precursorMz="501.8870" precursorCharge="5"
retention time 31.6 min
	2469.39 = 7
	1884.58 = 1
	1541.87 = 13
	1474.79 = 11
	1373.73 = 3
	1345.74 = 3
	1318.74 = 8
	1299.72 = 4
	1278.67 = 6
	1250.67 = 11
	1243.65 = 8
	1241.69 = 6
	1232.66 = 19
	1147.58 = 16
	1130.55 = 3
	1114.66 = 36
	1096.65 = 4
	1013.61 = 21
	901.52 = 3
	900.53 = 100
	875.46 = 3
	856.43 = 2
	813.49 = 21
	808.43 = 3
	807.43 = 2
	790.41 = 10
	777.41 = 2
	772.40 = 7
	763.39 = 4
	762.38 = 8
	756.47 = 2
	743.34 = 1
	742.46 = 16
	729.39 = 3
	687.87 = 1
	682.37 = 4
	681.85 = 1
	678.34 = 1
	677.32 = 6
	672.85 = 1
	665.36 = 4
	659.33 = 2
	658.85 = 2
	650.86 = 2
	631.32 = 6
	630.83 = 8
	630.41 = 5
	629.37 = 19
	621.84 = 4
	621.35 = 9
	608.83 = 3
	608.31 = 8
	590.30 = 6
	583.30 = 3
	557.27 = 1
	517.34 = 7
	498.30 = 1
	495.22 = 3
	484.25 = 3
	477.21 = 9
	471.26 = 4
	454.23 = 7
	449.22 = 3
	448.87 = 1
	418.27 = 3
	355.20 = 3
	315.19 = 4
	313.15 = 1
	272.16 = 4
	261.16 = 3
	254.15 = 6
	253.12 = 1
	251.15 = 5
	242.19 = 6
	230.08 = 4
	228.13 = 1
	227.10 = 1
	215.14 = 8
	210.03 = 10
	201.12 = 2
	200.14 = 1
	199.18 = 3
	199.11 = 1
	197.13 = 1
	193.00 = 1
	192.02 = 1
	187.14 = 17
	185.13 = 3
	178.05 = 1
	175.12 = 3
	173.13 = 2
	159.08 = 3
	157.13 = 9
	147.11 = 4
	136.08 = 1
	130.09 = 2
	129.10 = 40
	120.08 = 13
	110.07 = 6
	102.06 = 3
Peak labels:
900.53,y8
1114.66,y10
1013.61,y9
813.49,y7
629.37,y5
187.14,int(LT-CO)
1147.58,b10-H2O
742.46,y6
1474.79,b13-H2O
1250.67,a11
790.41,b7-H2O
157.13,int(AL-CO)
477.21,b4-H2O
630.83,b11-H2O++
215.14,int(LT)
590.30,b5-H2O
254.15,int(LSA-H2O)
110.07,immonium H
1278.67,b11
677.32,b6-H2O
242.19,int(IK)
631.32,b11-NH3++
251.15,y4++
315.19,y5++
471.26,int(IKDN)
272.16,int(LSA)
230.08,int(DN)
1096.65,y10-H2O
583.30,b10++
1373.73,b12-H2O
159.08,int(SA)
808.43,b7
484.25,y4-NH3
185.13,int(AL)
495.22,b4
102.06,a1
175.12,y1
201.12,int(LS)
173.13,int(LS-CO)
687.87,b12-NH3++
228.13,int(NL)
200.14,int(NL-CO)
498.30,y9-H2O++
197.13,int(LT-H2O)
Possible identities: {"EDIHLSIKDNLLTLSALKPQTR": "firm"}
PTMs: none | Calculated mass: 2504.3962 Da | Mass error: +0.9 ppm | Matched intensity: 61% | Bond coverage: 12 of 21 | Source protein: Hsp20/alpha crystallin superfamily protein (ACA1_323370, L8H320) | Position in protein: 103-124 | Organism: Acanthamoeba castellanii

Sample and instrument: The specimen is from Acanthamoeba castellanii str. Neff. Experimental condition: strain: Neff; material: purified mature cyst walls. Protease for the digest: trypsin.